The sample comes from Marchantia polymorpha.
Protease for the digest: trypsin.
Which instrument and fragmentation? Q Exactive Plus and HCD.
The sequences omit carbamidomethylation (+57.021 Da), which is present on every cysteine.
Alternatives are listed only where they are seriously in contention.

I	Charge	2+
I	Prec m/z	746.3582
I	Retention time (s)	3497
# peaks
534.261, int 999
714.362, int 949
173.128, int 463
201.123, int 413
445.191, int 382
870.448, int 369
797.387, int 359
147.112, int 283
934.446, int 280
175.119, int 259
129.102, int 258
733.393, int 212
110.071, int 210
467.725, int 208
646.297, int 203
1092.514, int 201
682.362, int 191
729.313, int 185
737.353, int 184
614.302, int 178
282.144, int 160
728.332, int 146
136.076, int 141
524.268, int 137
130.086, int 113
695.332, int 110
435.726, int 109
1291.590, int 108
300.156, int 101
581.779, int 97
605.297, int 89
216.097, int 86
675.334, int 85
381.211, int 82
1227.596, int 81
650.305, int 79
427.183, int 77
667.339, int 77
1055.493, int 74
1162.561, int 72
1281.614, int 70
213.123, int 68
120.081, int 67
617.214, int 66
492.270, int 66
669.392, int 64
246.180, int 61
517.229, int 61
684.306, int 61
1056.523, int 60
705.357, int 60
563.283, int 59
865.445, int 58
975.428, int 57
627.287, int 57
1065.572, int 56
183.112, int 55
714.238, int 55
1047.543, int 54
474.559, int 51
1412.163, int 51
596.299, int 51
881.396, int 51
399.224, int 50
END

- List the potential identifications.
  SIEDIHGLM[Oxidation]SM[Oxidation]VK
Reliability: good

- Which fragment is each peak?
  imm H	110.071
y1-H2O	129.102
y1-NH3	130.086
y1	147.112
a2	173.128
b2-H2O	183.112
b2	201.123
y2	246.180
b4-H2O	427.183
y8-CH4SO^2+	435.726
b4	445.191
y8^2+	467.725
y9-CH4SO^2+	492.270
y9^2+	524.268
y5-CH4SO	563.283
y10^2+	581.779
y11-CH4SO^2+	614.302
y5	627.287
y11^2+	646.297
a6	667.339
b6	695.332
p-CH4SO^2+	714.362
y7-CH4SO	733.393
p-H2O^2+	737.353
y7	797.387
b8	865.445
y8-CH4SO	870.448
y8	934.446
y10	1162.561
y11-CH4SO	1227.596
b12-CH4SO	1281.614
y11	1291.590

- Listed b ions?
  b2, b4, b6 and b8.

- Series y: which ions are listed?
  y1, y2, y5, y7, y8, y9, y10 and y11.

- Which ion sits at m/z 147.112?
  It is y1 at m/z 147.112: the last residue (K), charge 1+.

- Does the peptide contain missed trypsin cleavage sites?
  No site was missed.